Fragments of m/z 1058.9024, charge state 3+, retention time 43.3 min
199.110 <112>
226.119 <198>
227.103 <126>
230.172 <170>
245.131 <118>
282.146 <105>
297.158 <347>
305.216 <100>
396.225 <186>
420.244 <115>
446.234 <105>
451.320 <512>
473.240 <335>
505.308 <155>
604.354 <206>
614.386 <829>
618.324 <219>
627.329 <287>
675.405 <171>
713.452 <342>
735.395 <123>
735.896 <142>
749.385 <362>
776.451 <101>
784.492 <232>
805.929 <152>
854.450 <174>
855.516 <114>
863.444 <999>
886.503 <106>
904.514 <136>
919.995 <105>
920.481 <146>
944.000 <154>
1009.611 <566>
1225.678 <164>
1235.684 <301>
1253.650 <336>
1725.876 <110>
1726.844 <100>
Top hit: (+304.21)-RVSGGSGSSSSPFLDLTPEPGAAVYK(+304.21) [good, 90%]
Mods: a TMTpro tag on the N-terminus and a TMTpro tag on K26
Chemical formula: C128[13C]14H226N32[15N]4O45
Monoisotopic mass: 3173.6854 Da
Matched intensity: 78%
Cleavages seen: 12 of 25
Organism: Mus musculus
Residues whose order the peaks leave open: R1-S11, P12-F13, P18-E19, P20-G21
Peak assignments: int(TP) (199.110), int(PGA) (226.119), int(PE) (227.103), int(PF) (245.131), int(PGAA) (297.158), cleaved tag (305.216), int(PGAAV) (396.225), y1 (451.320), int(PFLD) (473.240), y7++ (505.308), y2 (614.386), b11-H2O++ (618.324), b11++ (627.329), y3 (713.452), b13++ (749.385), y4 (784.492), b14++ (805.929), b15-H2O++ (854.450), y5 (855.516), b15++ (863.444), b16++ (919.995), y7 (1009.611), y9 (1235.684), b11 (1253.650), b15 (1725.876)

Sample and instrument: The sample comes from Mus musculus. Sample details: material: medial prefrontal cortex. The proteins underwent trypsin digestion. The instrument used was Orbitrap Fusion Lumos.